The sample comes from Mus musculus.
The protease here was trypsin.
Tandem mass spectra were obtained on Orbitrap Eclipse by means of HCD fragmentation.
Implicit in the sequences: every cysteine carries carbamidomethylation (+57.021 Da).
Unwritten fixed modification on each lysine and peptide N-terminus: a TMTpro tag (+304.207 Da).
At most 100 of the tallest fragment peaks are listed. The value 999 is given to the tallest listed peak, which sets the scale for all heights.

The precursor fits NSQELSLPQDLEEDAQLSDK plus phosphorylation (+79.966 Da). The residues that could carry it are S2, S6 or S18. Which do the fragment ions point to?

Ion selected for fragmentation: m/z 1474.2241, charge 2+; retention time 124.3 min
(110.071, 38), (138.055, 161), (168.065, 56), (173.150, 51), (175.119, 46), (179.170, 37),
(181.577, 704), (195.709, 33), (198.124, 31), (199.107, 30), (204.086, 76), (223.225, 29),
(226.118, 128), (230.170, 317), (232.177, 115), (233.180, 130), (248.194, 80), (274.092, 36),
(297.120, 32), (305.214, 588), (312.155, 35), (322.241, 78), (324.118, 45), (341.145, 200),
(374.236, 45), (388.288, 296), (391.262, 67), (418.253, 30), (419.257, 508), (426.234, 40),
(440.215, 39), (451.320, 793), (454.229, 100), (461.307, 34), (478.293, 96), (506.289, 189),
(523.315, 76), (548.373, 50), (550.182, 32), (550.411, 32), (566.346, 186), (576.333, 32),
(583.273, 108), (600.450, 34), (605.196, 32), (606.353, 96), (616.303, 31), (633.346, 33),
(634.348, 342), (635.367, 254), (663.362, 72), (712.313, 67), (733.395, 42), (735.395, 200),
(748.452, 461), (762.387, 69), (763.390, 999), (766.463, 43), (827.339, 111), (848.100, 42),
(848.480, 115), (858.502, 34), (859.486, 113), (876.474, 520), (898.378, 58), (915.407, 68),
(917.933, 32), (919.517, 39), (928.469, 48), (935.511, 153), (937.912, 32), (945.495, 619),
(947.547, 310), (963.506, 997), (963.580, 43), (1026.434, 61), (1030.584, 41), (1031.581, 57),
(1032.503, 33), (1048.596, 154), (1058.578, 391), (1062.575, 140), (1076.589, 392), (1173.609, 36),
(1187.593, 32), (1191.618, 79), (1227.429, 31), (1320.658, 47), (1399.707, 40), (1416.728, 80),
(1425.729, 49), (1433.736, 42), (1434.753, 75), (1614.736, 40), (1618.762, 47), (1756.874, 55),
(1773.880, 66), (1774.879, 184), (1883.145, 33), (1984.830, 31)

There is a fit between b6 at 963.506, b7 at 1076.589 and b10 at 1416.728 and S18, and none between b6 at 963.506, b7 at 1076.589 and b10 at 1416.728 and S6. b4 at 763.390, b5 at 876.474 and b6 at 963.506: consistent with S18, not with S2. It is on S18, making the peptide NSQELSLPQDLEEDAQLS[Phospho]DK.

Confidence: 99%
Peaks accounted for: 198.12 (PQ-CO internal), 226.12 (PQ internal), 305.21 (intact tag), 341.15 (PQD internal), 391.26 (a1), 419.26 (b1), 426.23 (SLPQ internal), 451.32 (y1), 454.23 (LPQD internal), 478.29 (a2), 506.29 (b2), 566.35 (y2), 583.27 (PQDLE internal), 606.35 (a3), 634.35 (b3), 635.37 (y3-H3PO4), 712.31 (PQDLEE internal), 735.40 (a4), 748.45 (y4-H3PO4), 763.39 (b4), 848.48 (a5), 876.47 (b5), 935.51 (a6), 945.50 (b6-H2O), 947.55 (y6-H3PO4), 963.51 (b6), 1048.60 (a7), 1058.58 (b7-H2O), 1062.58 (y7-H3PO4), 1076.59 (b7), 1191.62 (y8-H3PO4), 1320.66 (y9-H3PO4), 1399.71 (b10-NH3), 1416.73 (b10), 1433.74 (y10-H3PO4), 1773.88 (y13-H3PO4)